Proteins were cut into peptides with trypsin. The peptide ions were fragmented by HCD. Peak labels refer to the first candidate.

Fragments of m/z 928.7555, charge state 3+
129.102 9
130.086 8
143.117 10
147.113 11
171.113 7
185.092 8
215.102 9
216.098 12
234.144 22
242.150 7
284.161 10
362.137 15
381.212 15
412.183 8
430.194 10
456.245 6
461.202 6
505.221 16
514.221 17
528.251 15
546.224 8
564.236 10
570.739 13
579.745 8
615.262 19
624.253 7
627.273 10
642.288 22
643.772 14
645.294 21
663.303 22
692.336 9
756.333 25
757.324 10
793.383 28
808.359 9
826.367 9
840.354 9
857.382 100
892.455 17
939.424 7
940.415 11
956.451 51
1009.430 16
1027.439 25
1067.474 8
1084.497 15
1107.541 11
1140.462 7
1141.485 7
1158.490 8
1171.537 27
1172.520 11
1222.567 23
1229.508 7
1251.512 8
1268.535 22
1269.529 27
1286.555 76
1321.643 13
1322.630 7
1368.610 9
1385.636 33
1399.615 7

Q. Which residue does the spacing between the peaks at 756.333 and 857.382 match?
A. The difference is 101.049, which corresponds to threonine (T), residue mass 101.048.

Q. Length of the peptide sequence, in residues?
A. It has 25 residues.

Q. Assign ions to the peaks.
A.
y1 147.113
y2 234.144
y3 381.212
y4 528.251
y5 642.288
y6 756.333
y7 857.382
y8 956.451
y9 1084.497
y10 1171.537
y12 1385.636
b5 564.236
b6 663.303
b7 826.367
b8 940.415
b9 1027.439
b10 1158.490
b11 1229.508
b12 1286.555
b13 1399.615
y1-H2O 129.102
y1-NH3 130.086
y6-CH4SO 692.336
y7-CH4SO 793.383
y7-NH3 840.354
y8-CH4SO 892.455
y8-NH3 939.424
y9-NH3 1067.474
y10-CH4SO 1107.541
y11-CH4SO 1222.567
y12-CH4SO 1321.643
y12-NH3 1368.610
b2-H2O 185.092
b3-H2O 284.161
b5-H2O 546.224
b6-H2O 645.294
b7-H2O 808.359
b9-H2O 1009.430
b10-H2O 1140.462
b12-H2O 1268.535
b12-NH3 1269.529
GI-CO internal 143.117
GI internal 171.113
DV internal 215.102
SQ internal 216.098
AGI internal 242.150
VM(ox)D internal 362.137
VDSQ internal 430.194

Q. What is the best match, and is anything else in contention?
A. TTVM(ox)DVYNSMAGIVDSQVTNNM(ox)FSK - almost certain